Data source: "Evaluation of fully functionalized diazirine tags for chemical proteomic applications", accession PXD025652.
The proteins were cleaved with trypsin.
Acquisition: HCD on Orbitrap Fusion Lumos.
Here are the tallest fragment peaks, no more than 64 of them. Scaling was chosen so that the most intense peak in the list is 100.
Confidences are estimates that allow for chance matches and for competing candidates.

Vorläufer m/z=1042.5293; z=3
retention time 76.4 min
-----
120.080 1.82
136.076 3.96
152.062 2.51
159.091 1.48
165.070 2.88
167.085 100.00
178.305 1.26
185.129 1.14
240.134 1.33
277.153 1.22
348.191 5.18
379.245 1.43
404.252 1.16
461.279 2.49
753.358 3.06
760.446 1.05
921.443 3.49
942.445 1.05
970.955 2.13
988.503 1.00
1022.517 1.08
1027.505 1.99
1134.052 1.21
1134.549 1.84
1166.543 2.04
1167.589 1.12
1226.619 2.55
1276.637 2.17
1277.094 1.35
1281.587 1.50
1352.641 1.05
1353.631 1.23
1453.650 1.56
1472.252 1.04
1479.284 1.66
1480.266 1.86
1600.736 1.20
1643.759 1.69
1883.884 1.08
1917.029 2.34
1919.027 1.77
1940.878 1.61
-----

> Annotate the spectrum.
{"y6": 753.358, "y8 +PA": 921.443, "y9 +T": 1022.517, "y11 +SG": 1166.543, "y12 +D": 1281.587, "y13 +A": 1352.641, "y14 +T": 1453.650, "y15 +F": 1600.736, "y17 +PW": 1883.884, "y17++": 942.445, "y18 +G": 1940.878, "y18++": 970.955, "y19++ +L": 1027.505, "y21++ +NV": 1134.052, "y23++ +WV": 1276.637, "b2 +AL": 185.129, "b3 +Y": 348.191, "b4 +L": 461.279, "b6 +LW": 760.446, "imm. F": 120.080, "imm. Y": 136.076, "imm. W": 159.091, "y21++ M+1": 1134.549}

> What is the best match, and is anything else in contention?
ALYLLWVNVLGPWFTADSGTPAPEHNEK
Estimated confidence: 99%
Competing matches: nothing close

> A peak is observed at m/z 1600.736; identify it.
m/z 1600.736 is assigned as y15, that is, the last 15 residues (FTADSGTPAPEHNEK), charge 1+.

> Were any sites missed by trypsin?
Count: 0.